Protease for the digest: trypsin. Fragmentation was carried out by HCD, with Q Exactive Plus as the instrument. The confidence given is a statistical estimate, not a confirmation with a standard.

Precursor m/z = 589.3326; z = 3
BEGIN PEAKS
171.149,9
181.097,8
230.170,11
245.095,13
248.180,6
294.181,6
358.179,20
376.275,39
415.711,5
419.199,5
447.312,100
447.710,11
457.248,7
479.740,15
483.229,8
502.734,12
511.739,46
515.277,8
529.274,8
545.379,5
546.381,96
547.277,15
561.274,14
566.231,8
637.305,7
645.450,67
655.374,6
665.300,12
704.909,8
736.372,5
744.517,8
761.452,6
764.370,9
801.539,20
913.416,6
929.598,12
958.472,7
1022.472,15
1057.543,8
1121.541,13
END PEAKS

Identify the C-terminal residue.
Lysine, i.e. K.

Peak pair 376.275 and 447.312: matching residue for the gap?
The spacing of 71.037 matches alanine (A), whose residue mass is 71.037.

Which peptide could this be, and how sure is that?
1) M[+15.9949]PLVGGHEGAGVVVAK[+229.1629] | 0.99

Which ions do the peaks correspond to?
- 181.097: b2-CH4SO+
- 230.170: intact tag
- 245.095: b2+
- 294.181: b3-CH4SO+
- 358.179: b3+
- 376.275: y1+
- 419.199: b8++
- 447.312: y2+
- 447.710: b9++
- 457.248: b4+
- 483.229: b10++
- 502.734: b11-H2O++
- 511.739: b11++
- 546.381: y3+
- 561.274: b12++
- 645.450: y4+
- 655.374: y12++
- 704.909: y13++
- 744.517: y5+
- 761.452: y14++
- 801.539: y6+
- 929.598: y8+
- 958.472: b11-CH4SO+
- 1022.472: b11+
- 1057.543: b12-CH4SO+
- 1121.541: b12+

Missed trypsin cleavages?
Missed sites: 0.

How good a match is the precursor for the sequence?
Error in ppm: 0.0 (calculated m/z 589.3326).